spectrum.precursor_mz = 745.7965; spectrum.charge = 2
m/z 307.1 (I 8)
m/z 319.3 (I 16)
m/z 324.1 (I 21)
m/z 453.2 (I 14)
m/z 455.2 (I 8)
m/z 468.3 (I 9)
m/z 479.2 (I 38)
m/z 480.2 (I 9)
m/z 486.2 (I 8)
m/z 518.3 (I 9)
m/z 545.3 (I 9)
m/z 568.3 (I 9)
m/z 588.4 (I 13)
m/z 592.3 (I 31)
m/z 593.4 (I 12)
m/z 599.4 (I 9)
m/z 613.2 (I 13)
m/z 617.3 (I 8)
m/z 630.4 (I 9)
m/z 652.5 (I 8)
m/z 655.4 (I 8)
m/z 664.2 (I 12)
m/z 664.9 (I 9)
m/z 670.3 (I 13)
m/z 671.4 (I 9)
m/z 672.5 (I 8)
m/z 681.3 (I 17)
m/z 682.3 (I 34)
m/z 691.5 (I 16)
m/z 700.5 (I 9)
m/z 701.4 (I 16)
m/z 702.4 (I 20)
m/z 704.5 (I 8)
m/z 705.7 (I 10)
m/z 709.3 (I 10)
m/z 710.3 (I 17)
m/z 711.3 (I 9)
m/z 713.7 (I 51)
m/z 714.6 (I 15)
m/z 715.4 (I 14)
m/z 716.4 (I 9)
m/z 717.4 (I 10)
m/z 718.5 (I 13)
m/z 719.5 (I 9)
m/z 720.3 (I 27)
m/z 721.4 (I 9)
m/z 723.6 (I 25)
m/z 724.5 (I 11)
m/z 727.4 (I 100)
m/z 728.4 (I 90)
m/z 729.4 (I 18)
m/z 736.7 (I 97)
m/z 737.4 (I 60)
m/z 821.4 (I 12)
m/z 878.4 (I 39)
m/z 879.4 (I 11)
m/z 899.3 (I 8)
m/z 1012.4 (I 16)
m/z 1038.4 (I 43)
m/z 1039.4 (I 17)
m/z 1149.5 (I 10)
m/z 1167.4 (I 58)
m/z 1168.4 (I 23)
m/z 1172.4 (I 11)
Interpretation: YC(cam)EC(cam)GTQLC(cam)GSR, 0.99
Modifications: carbamidomethylation on C2, carbamidomethylation on C4 and carbamidomethylation on C9; Molecular formula: C57H91N19O22S3; Monoisotopic mass: 1489.5748 Da; Mass error: +2.4 ppm; Intensity explained: 45%; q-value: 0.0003; Precursor neutral mass: 1489.578 Da; Peptide ends: one end was not made by the enzyme
Peaks accounted for: 307.1 = b2-NH3, 319.3 = y3, 324.1 = b2, 453.2 = b3, 479.2 = y4, 480.2 = y4 isotope, 592.3 = y5, 593.4 = y5 isotope, 613.2 = b4, 655.4 = y11-H2O(2+), 670.3 = b5, 702.4 = y6-H2O, 720.3 = y6, 721.4 = y6 isotope, 736.7 = parent-H2O(2+), 821.4 = y7, 878.4 = y8, 879.4 = y8 isotope, 899.3 = b7, 1012.4 = b8, 1038.4 = y9, 1039.4 = y9 isotope, 1149.5 = y10-H2O, 1167.4 = y10, 1168.4 = y10 isotope, 1172.4 = b9

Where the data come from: Spectra from Orbitrap Fusion ETD, fragmentation method CID. Fragment m/z values are accurate only to about 0.5. Material: synthetic peptides.